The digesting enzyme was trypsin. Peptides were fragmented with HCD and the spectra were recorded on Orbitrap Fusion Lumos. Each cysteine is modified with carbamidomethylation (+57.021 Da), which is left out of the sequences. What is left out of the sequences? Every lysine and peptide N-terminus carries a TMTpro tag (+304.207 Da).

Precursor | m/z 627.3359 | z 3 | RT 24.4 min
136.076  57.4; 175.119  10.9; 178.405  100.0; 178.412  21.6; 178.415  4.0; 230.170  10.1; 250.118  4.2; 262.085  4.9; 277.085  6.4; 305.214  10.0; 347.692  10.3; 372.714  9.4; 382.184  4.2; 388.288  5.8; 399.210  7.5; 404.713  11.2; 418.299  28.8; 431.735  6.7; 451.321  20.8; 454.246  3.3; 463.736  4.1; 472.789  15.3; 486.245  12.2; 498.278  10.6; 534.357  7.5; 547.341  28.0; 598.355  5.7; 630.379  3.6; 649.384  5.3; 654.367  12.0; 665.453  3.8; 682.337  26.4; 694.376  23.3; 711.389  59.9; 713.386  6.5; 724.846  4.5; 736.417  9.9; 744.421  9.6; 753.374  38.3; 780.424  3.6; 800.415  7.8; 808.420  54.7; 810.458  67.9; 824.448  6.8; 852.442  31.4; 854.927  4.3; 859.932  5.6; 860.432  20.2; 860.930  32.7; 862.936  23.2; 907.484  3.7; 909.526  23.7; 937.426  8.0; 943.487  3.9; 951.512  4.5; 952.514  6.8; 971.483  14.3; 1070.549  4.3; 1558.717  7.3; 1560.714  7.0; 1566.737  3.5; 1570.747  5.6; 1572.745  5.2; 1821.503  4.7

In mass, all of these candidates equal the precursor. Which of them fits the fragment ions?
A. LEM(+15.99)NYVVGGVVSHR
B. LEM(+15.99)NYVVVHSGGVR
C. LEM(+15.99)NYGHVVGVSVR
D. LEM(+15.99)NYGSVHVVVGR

Option A, LEM(+15.99)NYVVGGVVSHR.

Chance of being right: 0.90
Fragment matches: 175.12 (y1), 399.21 (y3), 498.28 (y4), 654.37 (y6), 711.39 (y7), 810.46 (y8), 909.53 (y9), 418.30 (b1), 547.34 (b2), 694.38 (b3), 808.42 (b4), 971.48 (b5), 1070.55 (b6), 382.18 (y3-NH3), 630.38 (b3-CH4SO), 744.42 (b4-CH4SO), 907.48 (b5-CH4SO), 780.42 (a4), 943.49 (a5), 262.09 (internal-M(+15.99)N), 277.09 (internal-EM(+15.99)), 136.08 (immonium Y), 305.21 (intact tag)
Likely interfering peptide: FDDAVVQSDM(+15.99)K (3+, m/z 627.00): 451.32 (y1), 598.36 (y2), 682.34 (b3), 713.39 (y3), 753.37 (b4), 800.42 (y4), 852.44 (b5), 951.51 (b6)